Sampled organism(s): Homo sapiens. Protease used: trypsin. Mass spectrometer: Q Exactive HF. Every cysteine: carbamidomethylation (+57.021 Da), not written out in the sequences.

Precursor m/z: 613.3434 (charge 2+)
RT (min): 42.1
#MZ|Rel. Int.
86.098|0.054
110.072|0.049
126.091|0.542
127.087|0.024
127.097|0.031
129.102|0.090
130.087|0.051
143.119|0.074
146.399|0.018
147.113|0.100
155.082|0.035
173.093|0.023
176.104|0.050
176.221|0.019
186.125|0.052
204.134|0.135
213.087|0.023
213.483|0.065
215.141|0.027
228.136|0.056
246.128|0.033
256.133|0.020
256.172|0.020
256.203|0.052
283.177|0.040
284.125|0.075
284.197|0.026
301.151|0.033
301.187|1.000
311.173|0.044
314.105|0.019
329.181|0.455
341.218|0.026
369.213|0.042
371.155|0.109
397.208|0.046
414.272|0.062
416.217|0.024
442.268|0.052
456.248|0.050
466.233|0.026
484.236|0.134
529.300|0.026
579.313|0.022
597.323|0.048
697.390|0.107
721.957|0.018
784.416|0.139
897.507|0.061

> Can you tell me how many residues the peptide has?
12 amino acid residues.

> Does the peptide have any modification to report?
Yes, this peptide has acetylation on K3.

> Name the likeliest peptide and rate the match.
TGK(+42.01)LSPDAIPGK [0.99]

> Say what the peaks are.
301.19 -> y3, 126.09 -> imm(K(ac)-NH3), 329.18 -> b3, 784.42 -> y8, 204.13 -> y2, 371.16 -> int SPDA, 697.39 -> y7, 147.11 -> y1, 129.10 -> y1-H2O, 284.13 -> int PDA, 143.12 -> imm(K(ac)), 414.27 -> y4, 897.51 -> y9, 228.14 -> int GK(+42.01), 86.10 -> imm(L/I), 256.20 -> int K(+42.01)L-CO, 186.13 -> y2-H2O, 442.27 -> b4, 130.09 -> y1-NH3, 397.21 -> int PDAI, 311.17 -> b3-H2O, 283.18 -> y3-H2O, 155.08 -> int PG, 127.10 -> imm(K(ac)-NH3) iso1, 284.20 -> int K(+42.01)L, 529.30 -> b5, 341.22 -> int GK(+42.01)L, 127.09 -> int PG-CO, 213.09 -> int PD